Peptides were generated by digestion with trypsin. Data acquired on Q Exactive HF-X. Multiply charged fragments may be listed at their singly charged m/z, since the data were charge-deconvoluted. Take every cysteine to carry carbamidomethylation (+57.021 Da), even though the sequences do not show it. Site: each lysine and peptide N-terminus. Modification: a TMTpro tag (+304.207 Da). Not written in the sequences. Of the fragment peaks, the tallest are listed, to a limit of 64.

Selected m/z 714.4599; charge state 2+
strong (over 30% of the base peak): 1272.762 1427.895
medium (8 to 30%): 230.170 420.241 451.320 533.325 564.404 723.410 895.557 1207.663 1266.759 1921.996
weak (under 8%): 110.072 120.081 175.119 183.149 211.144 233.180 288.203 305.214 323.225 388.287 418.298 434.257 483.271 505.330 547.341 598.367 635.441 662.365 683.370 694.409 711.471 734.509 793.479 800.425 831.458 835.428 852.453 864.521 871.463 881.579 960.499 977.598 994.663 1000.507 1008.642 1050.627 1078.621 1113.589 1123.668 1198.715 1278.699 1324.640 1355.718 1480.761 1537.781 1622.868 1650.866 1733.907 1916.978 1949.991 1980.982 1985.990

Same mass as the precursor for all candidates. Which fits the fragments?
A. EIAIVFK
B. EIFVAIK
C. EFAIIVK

Pick B, EIFVAIK. In terms of matched b and y ions, the counts are 7 for A, 12 for B and 4 for C.

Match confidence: 99%
Fragment annotation: 120.081 immonium F, 305.214 intact tag, 434.257 b1, 451.320 y1, 547.341 b2, 564.404 y2, 635.441 y3, 694.409 b3, 734.509 y4, 793.479 b4, 864.521 b5, 881.579 y5, 977.598 b6, 994.663 y6, 1427.895 p